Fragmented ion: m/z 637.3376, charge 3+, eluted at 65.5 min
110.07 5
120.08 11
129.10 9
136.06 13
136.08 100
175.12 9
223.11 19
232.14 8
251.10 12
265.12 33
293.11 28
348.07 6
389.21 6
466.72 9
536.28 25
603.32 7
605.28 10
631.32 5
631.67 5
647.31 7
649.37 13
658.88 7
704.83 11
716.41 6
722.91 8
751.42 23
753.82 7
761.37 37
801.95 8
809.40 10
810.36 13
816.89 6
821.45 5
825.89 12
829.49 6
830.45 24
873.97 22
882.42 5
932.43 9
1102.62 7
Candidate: YSGTGGATLSSVLLKQDGR
Assignment confidence: 0.99
Modified residues: none | Formula: C81H136N24O29 | Calculated mass: 1908.9905 Da | Error: +0.2 ppm | Matched intensity: 48% | Backbone bonds with an ion: 12 of 18 | Source protein: Putative 2C-like protein phosphatase (PA4673.14, C6JW52) | Residues: 124-142 | Taxon: Pseudomonas aeruginosa | Neutral mass: 1908.991 Da | Order not shown by the fragments: G6-A7, T8-L9, S10-V12, K15-D17
Fragment ions: 136.08 [Imm-Y] | 175.12 [y1] | 223.11 [a2] | 232.14 [y2] | 251.10 [b2] | 603.32 [y5] | 658.88 [y12 2+] | 716.41 [y6] | 722.91 [y14 2+] | 751.42 [y15 2+] | 801.95 [y16 2+] | 821.45 [y17-H2O 2+] | 829.49 [y7] | 830.45 [y17 2+] | 873.97 [y18 2+] | 1102.62 [y10]

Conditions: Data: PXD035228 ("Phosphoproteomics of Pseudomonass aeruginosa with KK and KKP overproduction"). The sample under study is from Pseudomonas aeruginosa PAO1. LB cultures with L-arabinose induction; urea lysis, trypsin digestion, reduction/alkylation, phosphopeptide enrichment; nano-LC (EASY-nLC 1000, 15 cm C18) with data-dependent MS/MS on Q Exactive Plus/HF; MaxQuant search. Conditions of this sample: strain: PAO1; genotype: overexpression of pfkA-pfkB-pfpC (KKP) from pHERD20T; treatment: L-arabinose induction; medium: LB with ampicillin. The peptides result from digestion with trypsin. Spectra from Q Exactive HF, fragmentation method HCD.